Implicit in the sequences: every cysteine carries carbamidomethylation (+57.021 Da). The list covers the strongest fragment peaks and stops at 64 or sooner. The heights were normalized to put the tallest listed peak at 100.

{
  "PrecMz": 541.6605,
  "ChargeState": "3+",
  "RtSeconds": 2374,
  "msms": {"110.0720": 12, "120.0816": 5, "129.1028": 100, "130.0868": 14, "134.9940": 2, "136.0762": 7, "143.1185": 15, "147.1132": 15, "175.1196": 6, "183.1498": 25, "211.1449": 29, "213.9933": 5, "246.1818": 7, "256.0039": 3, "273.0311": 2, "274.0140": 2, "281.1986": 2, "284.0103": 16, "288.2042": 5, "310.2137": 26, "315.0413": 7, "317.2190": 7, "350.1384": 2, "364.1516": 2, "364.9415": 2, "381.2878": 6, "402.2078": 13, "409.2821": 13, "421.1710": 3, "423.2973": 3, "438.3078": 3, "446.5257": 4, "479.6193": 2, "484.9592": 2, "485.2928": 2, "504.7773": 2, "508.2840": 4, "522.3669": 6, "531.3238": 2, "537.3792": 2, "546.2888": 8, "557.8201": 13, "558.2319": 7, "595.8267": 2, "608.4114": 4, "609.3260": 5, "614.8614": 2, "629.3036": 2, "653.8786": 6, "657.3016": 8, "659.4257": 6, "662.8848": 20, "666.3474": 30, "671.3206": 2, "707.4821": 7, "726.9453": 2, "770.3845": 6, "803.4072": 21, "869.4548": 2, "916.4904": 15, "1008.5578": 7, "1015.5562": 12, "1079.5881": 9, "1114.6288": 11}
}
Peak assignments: y1 147.11; y2 246.18; y3 317.22; y5 609.33; y6 666.35; y7 803.41; y7^2+ 402.21; y8 916.49; y9 1015.56; y9^2+ 508.28; y10 1114.63; y10^2+ 557.82; y12^2+ 662.88; y13^3+ 484.96; b6 608.41; b7 707.48; b12^2+ 653.88; y1-18 129.10; y1-17 130.09; b3-18 281.20; a2 143.12; internal PI-28 183.15; internal PI 211.14; internal PIV 310.21; internal GYE 350.14; internal YEA 364.15; internal PIVV 409.28; internal GYEA 421.17; internal KPIV 438.31; internal PIVVL 522.37; internal PIVVLH 659.43; immonium H 110.07; immonium Y 136.08; y13^3+ M+1 485.29
Rank 1: GLKPIVVLHGYEAVK
P(correct): 0.99
PTMs: none | Formula: C77H127N19O19 | Error: +2.5 ppm | Intensity explained: 78% | Bonds covered: 11 of 14 | Measured neutral mass: 1621.960 Da | Order not fixed by the main ion series: G1-L2, P4-I5, Y11-E12

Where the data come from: Origin (species): Homo sapiens. Acquired with HCD fragmentation.